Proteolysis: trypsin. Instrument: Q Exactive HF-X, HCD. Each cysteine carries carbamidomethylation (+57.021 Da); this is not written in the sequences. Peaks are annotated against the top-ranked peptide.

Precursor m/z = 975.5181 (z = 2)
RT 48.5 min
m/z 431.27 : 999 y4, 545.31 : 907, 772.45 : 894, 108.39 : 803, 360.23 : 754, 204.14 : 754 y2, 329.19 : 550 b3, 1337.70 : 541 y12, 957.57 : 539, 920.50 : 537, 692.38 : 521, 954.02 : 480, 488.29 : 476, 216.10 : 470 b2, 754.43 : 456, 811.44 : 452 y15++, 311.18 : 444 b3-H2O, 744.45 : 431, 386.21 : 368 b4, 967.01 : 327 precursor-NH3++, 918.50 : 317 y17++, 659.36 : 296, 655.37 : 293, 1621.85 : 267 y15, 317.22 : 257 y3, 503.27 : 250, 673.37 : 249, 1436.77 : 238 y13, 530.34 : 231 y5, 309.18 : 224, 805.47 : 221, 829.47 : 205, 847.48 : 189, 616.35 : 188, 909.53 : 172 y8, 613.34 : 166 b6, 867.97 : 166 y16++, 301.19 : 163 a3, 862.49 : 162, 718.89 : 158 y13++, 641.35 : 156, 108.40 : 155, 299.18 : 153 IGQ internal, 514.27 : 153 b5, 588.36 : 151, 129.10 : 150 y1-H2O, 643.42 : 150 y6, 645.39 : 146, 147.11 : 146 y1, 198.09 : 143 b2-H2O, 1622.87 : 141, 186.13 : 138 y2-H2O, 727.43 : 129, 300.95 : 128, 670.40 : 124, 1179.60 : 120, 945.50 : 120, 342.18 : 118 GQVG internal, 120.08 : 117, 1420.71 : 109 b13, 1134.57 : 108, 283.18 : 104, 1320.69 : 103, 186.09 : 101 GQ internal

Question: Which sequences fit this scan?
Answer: (+43.01)-ATIGQVGNEQHELVNIGK (0.90)

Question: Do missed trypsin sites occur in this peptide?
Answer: Missed cleavages: none.